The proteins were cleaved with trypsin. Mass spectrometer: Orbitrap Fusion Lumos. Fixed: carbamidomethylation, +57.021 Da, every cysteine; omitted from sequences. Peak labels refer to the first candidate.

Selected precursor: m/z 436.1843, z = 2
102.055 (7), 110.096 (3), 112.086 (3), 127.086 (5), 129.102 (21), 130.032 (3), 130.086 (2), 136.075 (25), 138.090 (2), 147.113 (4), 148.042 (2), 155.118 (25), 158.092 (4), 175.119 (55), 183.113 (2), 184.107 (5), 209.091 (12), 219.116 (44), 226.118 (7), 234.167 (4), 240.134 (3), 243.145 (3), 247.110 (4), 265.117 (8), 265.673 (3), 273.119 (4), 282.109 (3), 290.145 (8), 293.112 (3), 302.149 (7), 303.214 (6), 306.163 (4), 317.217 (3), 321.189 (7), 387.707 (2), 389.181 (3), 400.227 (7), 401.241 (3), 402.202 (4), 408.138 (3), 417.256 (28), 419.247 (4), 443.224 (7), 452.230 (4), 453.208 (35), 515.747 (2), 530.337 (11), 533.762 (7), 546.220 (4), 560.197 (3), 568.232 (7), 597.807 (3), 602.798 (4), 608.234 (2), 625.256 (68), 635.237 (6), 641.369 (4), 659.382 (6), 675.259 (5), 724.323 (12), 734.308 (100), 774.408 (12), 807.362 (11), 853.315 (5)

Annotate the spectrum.
immonium R-NH3 = 112.09; immonium Y = 136.08; y1-NH3 = 158.09; y1 = 175.12; b2-CH4SO = 183.11; a2 = 219.12; b3-CH4SO = 240.13; b2 = 247.11; y2-NH3 = 273.12; y2 = 290.15; y3 = 453.21; y4 = 568.23; y5-NH3 = 608.23; y5 = 625.26; y6 = 724.32

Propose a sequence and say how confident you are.
M[+15.9949]VGDYDR
Match confidence: 99%
Other contenders: none

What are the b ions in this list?
b2.

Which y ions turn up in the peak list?
y1, y2, y3, y4, y5 and y6.